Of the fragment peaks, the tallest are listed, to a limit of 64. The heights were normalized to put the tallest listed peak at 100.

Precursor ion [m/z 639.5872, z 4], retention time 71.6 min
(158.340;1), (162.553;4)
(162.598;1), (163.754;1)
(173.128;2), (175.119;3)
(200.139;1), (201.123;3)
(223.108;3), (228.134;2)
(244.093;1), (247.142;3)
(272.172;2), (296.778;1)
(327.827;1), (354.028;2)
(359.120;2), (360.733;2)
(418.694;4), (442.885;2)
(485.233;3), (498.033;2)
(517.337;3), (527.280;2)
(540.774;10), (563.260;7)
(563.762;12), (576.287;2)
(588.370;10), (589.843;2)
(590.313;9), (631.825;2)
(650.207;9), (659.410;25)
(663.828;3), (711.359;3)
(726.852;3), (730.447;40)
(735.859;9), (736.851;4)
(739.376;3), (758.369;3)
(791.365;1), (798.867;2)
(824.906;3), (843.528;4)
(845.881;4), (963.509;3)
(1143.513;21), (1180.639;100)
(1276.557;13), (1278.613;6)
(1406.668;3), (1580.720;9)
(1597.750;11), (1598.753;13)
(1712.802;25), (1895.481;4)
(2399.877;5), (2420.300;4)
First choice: TKEQASHLGGAVM(+15.99)SGAGNIAAATGLVK
ID confidence: probable, 90%
Modified residues: oxidation on M13
Elemental formula: C107H183N33O37S
Calculated monoisotopic mass: 2554.3173 Da
Precursor mass error: +0.9 ppm
Matched intensity: 36%
Bond coverage: 10 of 26
Measured neutral mass: 2554.320 Da
Assignments:
(158.340;1) (unknown), (162.553;4) (unknown)
(162.598;1) (unknown), (163.754;1) (unknown)
(173.128;2) (unknown), (175.119;3) (unknown)
(200.139;1) (unknown), (201.123;3) (unknown)
(223.108;3) (unknown), (228.134;2) (int LGG)
(244.093;1) (unknown), (247.142;3) (unknown)
(272.172;2) (unknown), (296.778;1) (unknown)
(327.827;1) (unknown), (354.028;2) (unknown)
(359.120;2) (unknown), (360.733;2) (unknown)
(418.694;4) (unknown), (442.885;2) (b13^3)
(485.233;3) (unknown), (498.033;2) (unknown)
(517.337;3) (y5), (527.280;2) (unknown)
(540.774;10) (b11^2), (563.260;7) (unknown)
(563.762;12) (unknown), (576.287;2) (unknown)
(588.370;10) (y6), (589.843;2) (unknown)
(590.313;9) (b12^2), (631.825;2) (unknown)
(650.207;9) (unknown), (659.410;25) (y7)
(663.828;3) (b13^2), (711.359;3) (unknown)
(726.852;3) (b15-H2O^2), (730.447;40) (y8)
(735.859;9) (b15^2), (736.851;4) (unknown)
(739.376;3) (unknown), (758.369;3) (unknown)
(791.365;1) (b17-NH3^2), (798.867;2) (unknown)
(824.906;3) (unknown), (843.528;4) (y9)
(845.881;4) (unknown), (963.509;3) (unknown)
(1143.513;21) (unknown), (1180.639;100) (unknown)
(1276.557;13) (unknown), (1278.613;6) (unknown)
(1406.668;3) (unknown), (1580.720;9) (unknown)
(1597.750;11) (unknown), (1598.753;13) (b17)
(1712.802;25) (b18), (1895.481;4) (unknown)
(2399.877;5) (unknown), (2420.300;4) (unknown)

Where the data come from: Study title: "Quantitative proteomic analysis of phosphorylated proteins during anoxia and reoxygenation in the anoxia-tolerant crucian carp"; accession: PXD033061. The origin of the sample is Carassius carassius. Sample details: material: brain; extract: phosphopeptides (TiO2 enrichment). Enzyme: trypsin. Which instrument? Q Exactive.